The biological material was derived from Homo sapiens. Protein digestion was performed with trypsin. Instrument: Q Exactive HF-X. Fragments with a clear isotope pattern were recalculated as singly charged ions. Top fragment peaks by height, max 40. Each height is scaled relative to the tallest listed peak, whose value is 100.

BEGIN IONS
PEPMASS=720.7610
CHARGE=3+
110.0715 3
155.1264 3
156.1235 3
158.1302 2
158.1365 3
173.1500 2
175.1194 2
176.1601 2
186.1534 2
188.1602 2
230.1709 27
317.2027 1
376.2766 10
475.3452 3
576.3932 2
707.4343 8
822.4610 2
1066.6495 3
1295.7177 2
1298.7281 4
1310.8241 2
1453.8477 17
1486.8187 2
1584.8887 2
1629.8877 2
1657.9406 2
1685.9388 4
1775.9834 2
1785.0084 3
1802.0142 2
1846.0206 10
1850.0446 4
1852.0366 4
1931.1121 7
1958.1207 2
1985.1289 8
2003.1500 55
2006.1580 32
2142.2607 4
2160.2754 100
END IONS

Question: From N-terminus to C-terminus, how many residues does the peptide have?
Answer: The peptide has 10 residues.

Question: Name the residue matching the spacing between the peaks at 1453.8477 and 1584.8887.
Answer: Observed 131.0410, residue mass 131.0405, matched to methionine (M).

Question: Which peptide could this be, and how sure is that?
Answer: [TMT6plex]-SK[TMT6plex]FC[Carbamidomethyl]K[TMT6plex]DMTVK[TMT6plex]
Certainty: 99%

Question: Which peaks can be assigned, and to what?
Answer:
376.28 y(1)
475.35 y(2)
576.39 y(3)
707.43 y(4)
822.46 y(5)
1486.82 y(8)
317.20 b(1)
1453.85 b(6)
1584.89 b(7)
1685.94 b(8)
1785.01 b(9)
1657.94 a(8)
2160.28 precursor
230.17 tag ion